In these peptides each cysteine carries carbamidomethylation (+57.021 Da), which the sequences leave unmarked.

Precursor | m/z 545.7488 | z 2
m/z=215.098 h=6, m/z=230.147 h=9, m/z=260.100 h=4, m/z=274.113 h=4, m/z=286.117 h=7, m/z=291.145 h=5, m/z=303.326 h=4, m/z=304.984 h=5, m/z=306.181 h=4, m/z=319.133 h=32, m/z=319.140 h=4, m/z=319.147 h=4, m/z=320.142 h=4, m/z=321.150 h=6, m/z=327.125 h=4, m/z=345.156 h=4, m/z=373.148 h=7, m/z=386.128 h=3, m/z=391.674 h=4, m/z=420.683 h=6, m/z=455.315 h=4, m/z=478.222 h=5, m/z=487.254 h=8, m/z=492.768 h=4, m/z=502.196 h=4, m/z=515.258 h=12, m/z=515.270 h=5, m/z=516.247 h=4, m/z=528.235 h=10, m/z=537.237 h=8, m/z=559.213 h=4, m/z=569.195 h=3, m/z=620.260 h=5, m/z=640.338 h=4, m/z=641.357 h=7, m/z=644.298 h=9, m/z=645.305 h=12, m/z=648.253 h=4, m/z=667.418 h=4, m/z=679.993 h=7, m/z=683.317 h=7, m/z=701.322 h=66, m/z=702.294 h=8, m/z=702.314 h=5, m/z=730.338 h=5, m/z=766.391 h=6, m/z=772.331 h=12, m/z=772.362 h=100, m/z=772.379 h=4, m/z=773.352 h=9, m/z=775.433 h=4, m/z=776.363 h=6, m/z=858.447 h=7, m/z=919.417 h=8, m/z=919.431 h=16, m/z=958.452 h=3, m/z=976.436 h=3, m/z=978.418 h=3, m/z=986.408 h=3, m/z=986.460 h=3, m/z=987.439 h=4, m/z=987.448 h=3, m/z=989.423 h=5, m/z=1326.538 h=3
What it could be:
1. NGFAGEDQPR (near certain)
PTMs: none | Molecular formula: C45H67N15O17 | Calculated monoisotopic mass: 1089.4839 Da | Precursor error: -0.8 ppm | Bonds covered: 6 of 9 | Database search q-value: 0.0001 | Measured neutral mass: 1089.483 Da
Matched peaks: 291.145 [a3], 319.140 [b3], 373.148 [b4-NH3], 515.258 [y4], 537.237 [parent-NH3(2+)], 559.213 [b6-NH3], 644.298 [y5], 683.317 [y6-H2O], 701.322 [y6], 772.362 [y7], 919.431 [y8], 958.452 [y9-H2O], 976.436 [y9]

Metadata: Sample organism: Candidatus Lokiarchaeum ossiferum. Sample conditions: material: formaldehyde-crosslinked cell lysate; treatment: anti-Lokiactin antibody pull-down; extract: immunoprecipitation, on-bead digest. Proteins were subjected to digestion with trypsin. The instrument in this experiment was timsTOF HT.